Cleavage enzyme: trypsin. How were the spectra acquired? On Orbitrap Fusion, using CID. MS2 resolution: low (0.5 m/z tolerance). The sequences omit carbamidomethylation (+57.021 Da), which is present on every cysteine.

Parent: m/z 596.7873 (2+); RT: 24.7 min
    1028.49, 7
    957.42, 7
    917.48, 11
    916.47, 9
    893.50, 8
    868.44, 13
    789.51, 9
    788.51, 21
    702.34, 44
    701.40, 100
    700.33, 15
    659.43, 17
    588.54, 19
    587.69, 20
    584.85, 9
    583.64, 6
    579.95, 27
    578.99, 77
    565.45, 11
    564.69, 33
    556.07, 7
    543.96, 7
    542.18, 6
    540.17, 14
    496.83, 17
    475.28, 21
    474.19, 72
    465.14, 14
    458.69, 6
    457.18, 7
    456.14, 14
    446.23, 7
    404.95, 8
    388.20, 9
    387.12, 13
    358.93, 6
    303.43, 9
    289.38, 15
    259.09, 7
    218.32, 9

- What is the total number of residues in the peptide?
  11 residues.

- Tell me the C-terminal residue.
  K = lysine.

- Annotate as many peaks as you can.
  m/z 218.32: y2
m/z 289.38: y3
m/z 475.28: y5
m/z 701.40: y7
m/z 788.51: y8
m/z 916.47: y9
m/z 458.69: y9++
m/z 259.09: b2-H2O
m/z 387.12: b3-H2O
m/z 474.19: b4-H2O
m/z 700.33: b6-H2O
m/z 957.42: b9-H2O
m/z 1028.49: b10-H2O
m/z 587.69: p-H2O++
m/z 702.34: y7 M+1
m/z 789.51: y8 M+1

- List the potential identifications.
  EM[+15.9949]QSPESVAAK
Posterior probability: 0.99
Other possibilities: none in contention

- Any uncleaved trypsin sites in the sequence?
  No, none.